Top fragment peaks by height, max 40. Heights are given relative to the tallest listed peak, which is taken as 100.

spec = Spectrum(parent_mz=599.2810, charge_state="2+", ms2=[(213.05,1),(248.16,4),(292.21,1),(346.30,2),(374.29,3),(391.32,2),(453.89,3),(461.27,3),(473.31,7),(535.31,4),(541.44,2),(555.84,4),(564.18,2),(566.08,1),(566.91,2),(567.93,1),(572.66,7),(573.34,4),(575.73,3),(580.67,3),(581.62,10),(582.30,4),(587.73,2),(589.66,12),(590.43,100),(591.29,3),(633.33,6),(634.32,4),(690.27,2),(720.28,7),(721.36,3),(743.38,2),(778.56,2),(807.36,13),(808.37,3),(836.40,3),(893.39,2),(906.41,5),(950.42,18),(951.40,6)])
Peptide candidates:
- QYVSSC[Carbamidomethyl]PQTK [very strong]
Modified residues: carbamidomethylation on C6
Elemental formula: C50H80N14O18S
Explained intensity: 71%
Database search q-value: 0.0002
From protein: Uncharacterized protein (A0A8W8JHR8)
Residues: 4-13
Organism: Magallana gigas
Measured neutral mass: 1196.547 Da
Marked peaks:
- 248.16: y2
- 374.29: b3-NH3
- 391.32: b3
- 453.89: y8++
- 461.27: b4-NH3
- 473.31: y4
- 535.31: y9++
- 590.43: parent-H2O++
- 633.33: y5
- 720.28: y6
- 721.36: y6 iso1
- 807.36: y7
- 808.37: y7 iso1
- 906.41: y8
- 950.42: b8
- 951.40: b8 iso1

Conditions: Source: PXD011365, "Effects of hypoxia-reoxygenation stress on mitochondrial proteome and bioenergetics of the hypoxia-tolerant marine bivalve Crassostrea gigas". Derived from Magallana gigas. Conditions of this sample: material: gill mitochondria; extract: phosphoprotein-enriched mitochondrial proteins. For digestion, trypsin was used. Expect fragment mass errors of up to 0.5 m/z.